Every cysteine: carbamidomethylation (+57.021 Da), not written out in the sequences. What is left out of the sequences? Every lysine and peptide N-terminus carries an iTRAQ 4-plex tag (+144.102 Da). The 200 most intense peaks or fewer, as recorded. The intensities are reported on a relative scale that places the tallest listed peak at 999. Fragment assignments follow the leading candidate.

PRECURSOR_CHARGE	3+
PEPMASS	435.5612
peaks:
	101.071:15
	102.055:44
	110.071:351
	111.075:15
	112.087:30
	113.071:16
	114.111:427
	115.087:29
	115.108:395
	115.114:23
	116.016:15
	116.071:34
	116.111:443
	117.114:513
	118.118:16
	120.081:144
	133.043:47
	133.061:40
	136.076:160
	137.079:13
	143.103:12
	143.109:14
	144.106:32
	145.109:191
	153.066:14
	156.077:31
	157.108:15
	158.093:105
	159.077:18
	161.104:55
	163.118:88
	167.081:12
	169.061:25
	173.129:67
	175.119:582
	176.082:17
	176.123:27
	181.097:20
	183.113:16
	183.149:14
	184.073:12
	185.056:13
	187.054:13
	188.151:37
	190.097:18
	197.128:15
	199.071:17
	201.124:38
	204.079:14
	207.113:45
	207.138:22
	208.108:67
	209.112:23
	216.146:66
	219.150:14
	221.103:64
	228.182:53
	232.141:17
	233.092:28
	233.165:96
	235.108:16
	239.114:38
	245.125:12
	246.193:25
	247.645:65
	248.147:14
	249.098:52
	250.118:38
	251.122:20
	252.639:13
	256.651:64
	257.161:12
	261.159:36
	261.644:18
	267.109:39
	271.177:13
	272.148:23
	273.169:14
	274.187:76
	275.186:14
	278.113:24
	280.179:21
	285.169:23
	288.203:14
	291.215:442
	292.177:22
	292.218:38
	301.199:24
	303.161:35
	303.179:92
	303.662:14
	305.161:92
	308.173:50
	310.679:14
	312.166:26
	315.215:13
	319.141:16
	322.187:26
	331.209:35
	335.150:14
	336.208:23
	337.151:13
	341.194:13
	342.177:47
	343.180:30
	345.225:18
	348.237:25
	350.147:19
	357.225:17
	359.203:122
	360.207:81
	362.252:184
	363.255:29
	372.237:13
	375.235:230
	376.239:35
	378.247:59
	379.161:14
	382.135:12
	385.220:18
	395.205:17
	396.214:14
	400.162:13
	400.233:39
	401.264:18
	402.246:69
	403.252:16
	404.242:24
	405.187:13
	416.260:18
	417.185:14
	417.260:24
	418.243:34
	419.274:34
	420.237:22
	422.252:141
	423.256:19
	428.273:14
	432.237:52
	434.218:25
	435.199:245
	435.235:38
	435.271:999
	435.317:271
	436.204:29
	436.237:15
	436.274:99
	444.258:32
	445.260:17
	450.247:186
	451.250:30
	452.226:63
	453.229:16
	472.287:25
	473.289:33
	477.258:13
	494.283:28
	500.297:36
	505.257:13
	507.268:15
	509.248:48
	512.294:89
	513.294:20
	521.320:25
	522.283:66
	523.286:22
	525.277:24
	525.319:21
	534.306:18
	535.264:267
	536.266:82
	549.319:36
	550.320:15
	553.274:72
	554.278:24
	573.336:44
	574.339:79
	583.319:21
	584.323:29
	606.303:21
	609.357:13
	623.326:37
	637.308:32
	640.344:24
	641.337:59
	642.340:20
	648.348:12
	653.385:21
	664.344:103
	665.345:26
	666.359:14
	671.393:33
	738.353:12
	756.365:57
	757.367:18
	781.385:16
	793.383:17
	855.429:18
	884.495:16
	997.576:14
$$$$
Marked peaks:
mz,ion
175.119,y1
274.187,y2
375.235,y3
512.294,y4
256.651,y4++
641.337,y5
756.365,y6
855.429,y7
216.146,b1
303.179,b2
450.247,b3
549.319,b4
664.344,b5
793.383,b6
157.108,y1-H2O
158.093,y1-NH3
257.161,y2-NH3
357.225,y3-H2O
494.283,y4-H2O
247.645,y4-H2O++
623.326,y5-H2O
312.166,y5-H2O++
738.353,y6-H2O
285.169,b2-H2O
432.237,b3-H2O
188.151,a1
275.186,a2
422.252,a3
521.320,a4
382.135,DEH internal
102.055,imm E
110.071,imm H
112.087,imm R-NH3
120.081,imm F
145.109,whole tag
114.111,reporter ion
115.108,reporter ion
115.114,reporter ion
116.111,reporter ion
117.114,reporter ion
111.075,imm H 13C
118.118,reporter ion 13C
176.123,y1 13C
248.147,y4-H2O++ 13C
376.239,y3 13C
423.256,a3 13C
451.250,b3 13C
513.294,y4 13C
550.320,b4 13C
642.340,y5 13C
665.345,b5 13C
757.367,y6 13C
Sequences that fit:
- ASFVDEHTVR | confident
PTMs: only the fixed ones
Chemical formula: C54[13C]3H89N16[15N]O18
Calculated mass: 1303.6642 Da
Bonds covered: 9 of 9
From protein: Thioredoxin reductase 2, mitochondrial (Txnrd2, Q9JLT4)
Organism: Mus musculus
Neutral mass: 1303.662 Da
Residues the ladder does not order: none

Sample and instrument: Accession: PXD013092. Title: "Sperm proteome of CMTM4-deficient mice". The material is from Mus musculus. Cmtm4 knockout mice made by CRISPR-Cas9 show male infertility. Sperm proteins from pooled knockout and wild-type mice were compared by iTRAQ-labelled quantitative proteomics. Experimental condition: material: sperm; itraq mix: Cmtm4 knockout and wild type. Proteins were subjected to digestion with trypsin. The data come from Q Exactive.